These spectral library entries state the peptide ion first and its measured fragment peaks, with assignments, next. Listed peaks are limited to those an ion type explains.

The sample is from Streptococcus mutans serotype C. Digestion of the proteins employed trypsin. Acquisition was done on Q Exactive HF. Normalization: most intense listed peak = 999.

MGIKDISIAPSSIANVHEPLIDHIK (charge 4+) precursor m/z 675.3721
• 835.501 (999) = y7
• 745.389 (911) = b7
• 1101.602 (590) = y9
• 885.480 (581) = y16(2+)
• 727.382 (509) = b7-18
• 858.473 (481) = b8
• 836.947 (352) = y15(2+)
• 929.497 (346) = b9
• 397.254 (325) = y3
• 658.348 (318) = b6
• 201.124 (167) = int IS
• 512.280 (160) = y4
• 793.434 (141) = y14(2+)
• 689.392 (140) = int PLIDHI
• 964.544 (138) = y8
• 227.102 (136) = int EP
• 693.380 (134) = y12(2+)
• 357.210 (129) = int IKD
• 185.093 (128) = int PS
• 272.125 (122) = int PSS
• 254.114 (114) = int PSS-18
• 366.175 (113) = int VHE
Chance of being right: 99%

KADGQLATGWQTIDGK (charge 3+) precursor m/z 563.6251
• 129.102 (999) = y1-18
• 159.091 (983) = W immonium
• 613.327 (666) = b6
• 204.134 (637) = y2
• 500.244 (528) = b5
• 533.292 (528) = y5
• 319.161 (488) = y3
• 661.349 (407) = y6
• 644.326 (380) = y6-17
• 147.112 (309) = y1
• 643.339 (251) = y6-18
• 483.222 (242) = b5-17
• 904.454 (235) = y8
• 684.364 (228) = b7
• 130.087 (227) = y1-17
• 1005.500 (207) = y9
• 842.433 (197) = b9
• 432.247 (179) = y4
• 847.428 (178) = y7
• 186.124 (94) = y2-18
• 585.338 (82) = a6
• 301.115 (74) = int DGQ
• 301.151 (68) = y3-18
Chance of being right: 99%

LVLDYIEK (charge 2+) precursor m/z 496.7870
• 86.097 (999) = L/I immonium
• 72.081 (412) = V immonium
• 185.165 (391) = a2
• 136.076 (380) = Y immonium
• 780.418 (184) = y6
• 84.081 (144) = K-17 immonium
• 129.102 (137) = y1-18
• 147.113 (124) = y1
• 213.160 (110) = b2
• 392.180 (106) = int LDY
• 84.045 (95) = E-18 immonium
• 667.329 (91) = y5
• 552.301 (46) = y4
• 258.145 (38) = y2-18
• 276.154 (37) = y2
• 102.055 (35) = E immonium
• 389.242 (34) = y3
• 130.086 (34) = y1-17
• 229.118 (25) = int LD
Chance of being right: 99%